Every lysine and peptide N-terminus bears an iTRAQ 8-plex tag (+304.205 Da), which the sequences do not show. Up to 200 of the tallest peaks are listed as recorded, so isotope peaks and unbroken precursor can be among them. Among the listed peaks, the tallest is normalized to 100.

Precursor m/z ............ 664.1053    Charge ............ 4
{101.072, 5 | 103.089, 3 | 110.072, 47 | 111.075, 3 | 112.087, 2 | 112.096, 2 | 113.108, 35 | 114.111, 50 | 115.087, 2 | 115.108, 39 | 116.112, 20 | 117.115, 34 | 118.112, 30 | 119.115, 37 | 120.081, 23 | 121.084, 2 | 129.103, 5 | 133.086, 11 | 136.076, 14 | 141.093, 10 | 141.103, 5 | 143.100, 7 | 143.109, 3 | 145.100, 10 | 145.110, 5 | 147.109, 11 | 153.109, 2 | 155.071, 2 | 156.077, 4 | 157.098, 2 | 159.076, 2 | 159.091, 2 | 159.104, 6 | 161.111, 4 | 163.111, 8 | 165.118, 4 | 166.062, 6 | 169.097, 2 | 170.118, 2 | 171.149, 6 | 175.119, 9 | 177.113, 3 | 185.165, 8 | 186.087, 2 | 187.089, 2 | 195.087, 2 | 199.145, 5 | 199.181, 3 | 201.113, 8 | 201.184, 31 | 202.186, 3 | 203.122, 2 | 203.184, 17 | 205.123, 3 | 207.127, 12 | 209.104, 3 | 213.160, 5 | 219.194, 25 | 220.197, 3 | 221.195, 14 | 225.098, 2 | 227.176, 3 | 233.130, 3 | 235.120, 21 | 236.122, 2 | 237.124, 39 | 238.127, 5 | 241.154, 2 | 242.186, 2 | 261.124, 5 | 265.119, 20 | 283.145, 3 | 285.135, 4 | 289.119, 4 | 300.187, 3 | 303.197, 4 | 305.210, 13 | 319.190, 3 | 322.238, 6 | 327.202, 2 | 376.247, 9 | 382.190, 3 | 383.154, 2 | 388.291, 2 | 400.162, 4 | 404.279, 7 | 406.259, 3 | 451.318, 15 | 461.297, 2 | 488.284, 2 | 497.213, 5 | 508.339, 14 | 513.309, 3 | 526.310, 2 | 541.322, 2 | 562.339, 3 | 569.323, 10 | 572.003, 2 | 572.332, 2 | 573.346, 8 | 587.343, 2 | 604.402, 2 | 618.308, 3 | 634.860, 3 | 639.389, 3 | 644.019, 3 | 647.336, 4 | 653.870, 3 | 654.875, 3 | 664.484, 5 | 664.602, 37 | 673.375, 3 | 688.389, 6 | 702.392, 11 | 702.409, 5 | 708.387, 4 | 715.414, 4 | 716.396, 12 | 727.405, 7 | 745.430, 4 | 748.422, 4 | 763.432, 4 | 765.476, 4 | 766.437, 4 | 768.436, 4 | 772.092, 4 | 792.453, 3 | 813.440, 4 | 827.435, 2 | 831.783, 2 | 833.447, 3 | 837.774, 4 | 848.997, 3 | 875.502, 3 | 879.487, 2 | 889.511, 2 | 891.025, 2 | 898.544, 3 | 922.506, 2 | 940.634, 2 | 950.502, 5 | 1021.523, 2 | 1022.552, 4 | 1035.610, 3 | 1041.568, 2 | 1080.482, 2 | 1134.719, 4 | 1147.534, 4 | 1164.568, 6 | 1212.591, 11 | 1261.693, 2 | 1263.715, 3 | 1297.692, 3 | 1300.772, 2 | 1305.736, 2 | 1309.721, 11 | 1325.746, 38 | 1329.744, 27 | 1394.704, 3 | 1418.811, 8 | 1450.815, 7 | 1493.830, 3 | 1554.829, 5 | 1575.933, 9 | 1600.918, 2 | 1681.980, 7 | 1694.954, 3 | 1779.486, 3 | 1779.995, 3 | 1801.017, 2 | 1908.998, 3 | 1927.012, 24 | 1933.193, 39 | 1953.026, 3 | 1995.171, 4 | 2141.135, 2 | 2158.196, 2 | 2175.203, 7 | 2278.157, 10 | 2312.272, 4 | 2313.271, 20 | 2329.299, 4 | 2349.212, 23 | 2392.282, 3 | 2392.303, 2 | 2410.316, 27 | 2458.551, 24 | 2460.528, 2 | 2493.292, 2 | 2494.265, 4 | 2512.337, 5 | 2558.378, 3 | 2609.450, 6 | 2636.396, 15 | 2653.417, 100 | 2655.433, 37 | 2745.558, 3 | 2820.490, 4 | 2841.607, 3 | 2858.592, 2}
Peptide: AHVDALRTHLAPYSDELRQ[Deamidated]R - 70%
Measured neutral mass: 2652.392 Da
Fragment annotation: [(175.119, "y(1)"), (573.346, "y(4)"), (702.392, "y(5)"), (1164.568, "y(9)"), (618.308, "y(10)^2+"), (1927.012, "y(16)"), (1021.523, "y(17)^2+"), (2141.135, "y(18)"), (2278.157, "y(19)"), (376.247, "b(1)"), (513.309, "b(2)"), (727.405, "b(4)"), (1305.736, "b(9)"), (1418.811, "b(10)"), (745.430, "b(11)^2+"), (875.502, "b(13)^2+"), (1147.534, "y(9)-17"), (1908.998, "y(16)-18"), (2653.417, "p"), (110.072, "imm. H"), (112.087, "imm. R-17"), (136.076, "imm. Y"), (305.210, "tag ion"), (113.108, "reporter"), (114.111, "reporter"), (115.108, "reporter"), (116.112, "reporter"), (117.115, "reporter"), (118.112, "reporter"), (119.115, "reporter"), (111.075, "imm. H isotope")]

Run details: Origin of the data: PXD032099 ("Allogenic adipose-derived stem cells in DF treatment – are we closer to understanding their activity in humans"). The sample comes from Homo sapiens. Experimental condition: material: wound scraping; clinical group: neuropathic diabetic foot ulcer. Digest: trypsin. Instrument: Q Exactive. Peaks come from MaxQuant's processed lists, in which most multiply charged fragments are given as 1+.